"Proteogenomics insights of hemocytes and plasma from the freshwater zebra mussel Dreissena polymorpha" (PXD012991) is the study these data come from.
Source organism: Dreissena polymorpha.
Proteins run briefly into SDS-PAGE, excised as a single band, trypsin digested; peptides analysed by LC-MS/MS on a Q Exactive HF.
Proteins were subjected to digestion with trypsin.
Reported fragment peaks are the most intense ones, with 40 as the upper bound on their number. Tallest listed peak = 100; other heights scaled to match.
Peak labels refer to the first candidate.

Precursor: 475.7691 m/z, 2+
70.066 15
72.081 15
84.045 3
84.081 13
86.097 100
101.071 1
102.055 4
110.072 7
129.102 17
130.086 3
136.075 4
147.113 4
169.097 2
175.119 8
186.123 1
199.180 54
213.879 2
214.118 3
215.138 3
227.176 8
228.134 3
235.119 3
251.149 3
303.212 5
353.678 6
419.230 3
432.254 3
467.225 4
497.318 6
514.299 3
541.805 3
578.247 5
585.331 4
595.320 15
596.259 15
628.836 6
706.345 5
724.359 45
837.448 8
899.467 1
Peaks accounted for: 147.113 [y1 +K]; 303.212 [y2 +R]; 432.254 [y3 +E]; 595.320 [y4 +Y]; 724.359 [y5 +E]; 837.448 [y6 +I]; 419.230 [y6^2]; 227.176 [b2 +LI]; 129.102 [y1-H2O]; 130.086 [y1-NH3]; 706.345 [y5-H2O]; 353.678 [y5-H2O^2]; 199.180 [a2]; 84.045 [immonium E-H2O]; 84.081 [immonium K-NH3]; 86.097 [immonium L/I]; 102.055 [immonium E]; 136.075 [immonium Y]
Assignment: LIEYERK
ID confidence: 99%
Next best: none close
Precursor error: +0.4 ppm | Explained intensity: 72% | Backbone bonds with an ion: 6 of 6 | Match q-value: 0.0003 | Organism: Dreissena polymorpha | Precursor neutral mass: 949.524 Da